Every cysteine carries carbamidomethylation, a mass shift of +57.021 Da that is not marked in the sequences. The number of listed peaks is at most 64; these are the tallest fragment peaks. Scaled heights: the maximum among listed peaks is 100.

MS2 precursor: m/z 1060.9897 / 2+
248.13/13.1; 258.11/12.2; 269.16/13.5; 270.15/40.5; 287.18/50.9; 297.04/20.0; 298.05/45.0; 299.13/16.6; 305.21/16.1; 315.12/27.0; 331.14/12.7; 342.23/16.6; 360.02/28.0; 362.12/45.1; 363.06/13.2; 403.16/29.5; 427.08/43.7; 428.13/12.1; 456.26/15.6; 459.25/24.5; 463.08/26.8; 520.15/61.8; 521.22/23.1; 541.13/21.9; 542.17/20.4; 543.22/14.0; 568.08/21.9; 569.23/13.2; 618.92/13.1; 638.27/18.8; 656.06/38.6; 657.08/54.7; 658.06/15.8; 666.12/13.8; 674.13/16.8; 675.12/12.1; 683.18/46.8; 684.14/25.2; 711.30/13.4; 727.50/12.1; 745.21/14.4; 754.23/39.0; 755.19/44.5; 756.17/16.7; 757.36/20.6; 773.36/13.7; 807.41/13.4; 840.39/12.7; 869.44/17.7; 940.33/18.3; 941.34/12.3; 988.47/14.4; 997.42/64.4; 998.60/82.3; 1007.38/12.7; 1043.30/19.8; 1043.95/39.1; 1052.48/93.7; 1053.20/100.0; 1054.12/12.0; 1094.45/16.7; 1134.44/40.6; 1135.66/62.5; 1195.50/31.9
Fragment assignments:
248.13	y2
305.21	y3
362.12	y4
463.08	y5
520.15	y6
683.18	y7
754.23	y8
940.33	y9
997.42	y10
1134.44	y11
315.12	b2
674.13	b5
297.04	b2-H2O
298.05	b2-NH3
427.08	b3-NH3
541.13	b4-H2O
656.06	b5-H2O
657.08	b5-NH3
755.19	b6-H2O
287.18	a2
745.21	a6
363.06	y4 iso1
428.13	b3-NH3 iso1
521.22	y6 iso1
658.06	b5-NH3 iso1
684.14	y7 iso1
941.34	y9 iso1
Candidate: QWEDDVLTHGWAYGTGGTK, probability 99%
PTMs: none
Chemical formula: C95H133N25O31
Mass error: +2.3 ppm
Matched intensity: 47%
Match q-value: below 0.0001
Protein match: Uncharacterized NAD(P)H oxidoreductase YrkL (yrkL, P54439)
Location: 77-95
Taxon: Bacillus subtilis
Residues whose order the peaks leave open: Q1-W2, E3-D5, V6-T8, T18-K19

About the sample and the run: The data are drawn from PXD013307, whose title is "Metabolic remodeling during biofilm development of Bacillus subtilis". The analysed material came from Bacillus subtilis subsp. subtilis NCIB 3610 = ATCC 6051 = DSM 10. The sample: strain: NCIB 3610; material: pellicle biofilm cells; time: 28 h. Proteins were subjected to digestion with trypsin. Spectra were acquired by HCD fragmentation. Fragment masses are of low resolution, good to about 0.5 m/z.